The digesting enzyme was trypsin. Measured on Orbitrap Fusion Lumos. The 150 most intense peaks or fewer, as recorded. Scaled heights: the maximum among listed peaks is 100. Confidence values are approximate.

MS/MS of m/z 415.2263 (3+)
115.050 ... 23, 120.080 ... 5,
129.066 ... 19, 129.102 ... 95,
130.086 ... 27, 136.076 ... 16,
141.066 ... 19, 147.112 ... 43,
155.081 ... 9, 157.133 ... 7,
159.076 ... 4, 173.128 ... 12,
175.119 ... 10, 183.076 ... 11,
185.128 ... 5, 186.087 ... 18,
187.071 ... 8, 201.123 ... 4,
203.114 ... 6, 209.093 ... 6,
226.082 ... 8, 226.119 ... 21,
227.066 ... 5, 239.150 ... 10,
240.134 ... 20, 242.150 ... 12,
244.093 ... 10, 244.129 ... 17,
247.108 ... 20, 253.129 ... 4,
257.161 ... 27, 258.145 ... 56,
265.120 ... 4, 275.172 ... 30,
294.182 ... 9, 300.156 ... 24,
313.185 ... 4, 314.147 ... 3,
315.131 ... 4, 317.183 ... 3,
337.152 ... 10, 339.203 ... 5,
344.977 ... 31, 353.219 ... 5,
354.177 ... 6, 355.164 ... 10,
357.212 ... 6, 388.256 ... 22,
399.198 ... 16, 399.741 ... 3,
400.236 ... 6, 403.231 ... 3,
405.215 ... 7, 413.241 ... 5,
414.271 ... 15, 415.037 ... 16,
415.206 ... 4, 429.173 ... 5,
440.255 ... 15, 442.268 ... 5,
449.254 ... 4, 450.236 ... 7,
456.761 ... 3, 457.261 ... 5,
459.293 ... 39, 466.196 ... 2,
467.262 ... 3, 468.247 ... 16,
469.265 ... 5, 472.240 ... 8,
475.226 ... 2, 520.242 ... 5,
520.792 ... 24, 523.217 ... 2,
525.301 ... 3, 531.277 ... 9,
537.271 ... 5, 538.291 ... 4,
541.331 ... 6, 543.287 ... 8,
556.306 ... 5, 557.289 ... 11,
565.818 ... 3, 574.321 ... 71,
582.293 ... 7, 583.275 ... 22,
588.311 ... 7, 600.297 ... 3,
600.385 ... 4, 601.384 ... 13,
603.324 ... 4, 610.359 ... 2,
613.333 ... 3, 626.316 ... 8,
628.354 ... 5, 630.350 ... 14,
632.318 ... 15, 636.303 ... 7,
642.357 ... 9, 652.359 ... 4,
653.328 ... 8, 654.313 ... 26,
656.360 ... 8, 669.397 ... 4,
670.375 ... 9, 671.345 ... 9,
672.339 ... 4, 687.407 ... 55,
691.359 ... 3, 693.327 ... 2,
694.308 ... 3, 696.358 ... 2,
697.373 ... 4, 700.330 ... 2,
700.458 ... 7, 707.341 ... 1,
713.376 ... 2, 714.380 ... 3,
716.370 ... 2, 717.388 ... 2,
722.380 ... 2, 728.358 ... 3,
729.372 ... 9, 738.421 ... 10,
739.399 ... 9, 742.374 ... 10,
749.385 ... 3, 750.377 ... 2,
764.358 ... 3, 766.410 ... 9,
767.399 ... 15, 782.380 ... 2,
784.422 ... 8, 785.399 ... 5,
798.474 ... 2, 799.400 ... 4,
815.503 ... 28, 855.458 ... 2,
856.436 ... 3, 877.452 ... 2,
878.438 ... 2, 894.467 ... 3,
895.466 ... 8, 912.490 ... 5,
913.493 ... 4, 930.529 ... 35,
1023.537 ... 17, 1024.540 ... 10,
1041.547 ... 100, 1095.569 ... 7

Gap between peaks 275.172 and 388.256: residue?
Spacing 113.084 -> leucine or isoleucine (L/I), residue mass 113.084.

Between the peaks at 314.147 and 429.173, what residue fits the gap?
The difference is 115.026, which corresponds to aspartate (D), residue mass 115.027.

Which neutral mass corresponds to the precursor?
(m/z − 1.00728) × 3 = 1242.657 Da.

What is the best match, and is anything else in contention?
- GGAQDKIDALQK	99%

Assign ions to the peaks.
b2 = 115.050 | GA internal = 129.066 | y1-H2O = 129.102 | y1-NH3 = 130.086 | y1 = 147.112 | AL-CO internal = 157.133 | DA-CO internal = 159.076 | AL internal = 185.128 | b3 = 186.087 | DA internal = 187.071 | LQ internal = 242.150 | QD internal = 244.093 | DK internal = 244.129 | y2-H2O = 257.161 | y2-NH3 = 258.145 | y2 = 275.172 | IDA internal = 300.156 | ALQ internal = 313.185 | b4 = 314.147 | AQD internal = 315.131 | DKI internal = 357.212 | y3 = 388.256 | y7-NH3 2+ = 399.741 | IDAL internal = 413.241 | b5 = 429.173 | y4-NH3 = 442.268 | y8-H2O 2+ = 456.761 | y4 = 459.293 | DKID internal = 472.240 | y9-H2O 2+ = 520.792 | y5-H2O = 556.306 | y5-NH3 = 557.289 | y5 = 574.321 | b7-NH3 = 653.328 | y6-H2O = 669.397 | y6-NH3 = 670.375 | y6 = 687.407 | y7-NH3 = 798.474 | y7 = 815.503 | y8 = 930.529

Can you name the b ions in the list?
b2, b3, b4 and b5.

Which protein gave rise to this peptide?
ATP-citrate synthase/succinyl-CoA ligase C-terminal domain-containing protein (g.8940, A0A1B6F7H0, Cuerna arida), residues 171 to 182.

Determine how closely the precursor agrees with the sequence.
The theoretical value, m/z 415.2262, yields a relative error of +0.2 ppm.